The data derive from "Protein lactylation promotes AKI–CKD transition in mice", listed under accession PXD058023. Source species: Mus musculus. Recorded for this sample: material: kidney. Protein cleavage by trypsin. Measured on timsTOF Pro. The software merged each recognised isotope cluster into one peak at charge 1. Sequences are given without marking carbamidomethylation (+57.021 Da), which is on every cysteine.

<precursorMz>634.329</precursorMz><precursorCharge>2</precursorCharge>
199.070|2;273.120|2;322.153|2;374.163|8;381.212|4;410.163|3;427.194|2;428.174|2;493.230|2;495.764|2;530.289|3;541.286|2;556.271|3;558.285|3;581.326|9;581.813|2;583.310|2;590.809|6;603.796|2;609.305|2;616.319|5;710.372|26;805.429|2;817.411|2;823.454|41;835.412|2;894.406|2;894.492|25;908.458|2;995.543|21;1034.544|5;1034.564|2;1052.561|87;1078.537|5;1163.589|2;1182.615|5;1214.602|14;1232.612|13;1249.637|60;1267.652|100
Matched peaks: 381.212 y3; 581.326 y4; 710.372 y5; 823.454 y6; 894.492 y7; 995.543 y8; 1052.561 y9; 590.809 y10++; 273.120 b3; 374.163 b4; 558.285 b6; 1034.544 y9-H2O; 1163.589 y10-NH3; 581.813 y10-H2O++; 199.070 b2-NH3; 427.194 b5-H2O; 428.174 b5-NH3; 530.289 a6; 1267.652 prec; 493.230 internal EK(+72.02)Y
Candidate sequences:
- SQGTALEK(+72.02)YAK: strong
Molecular formula: C55H90N14O20; Bond coverage: 8 of 10; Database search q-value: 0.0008; Precursor neutral mass: 1266.643 Da; Residues whose order the peaks leave open: Y9-K11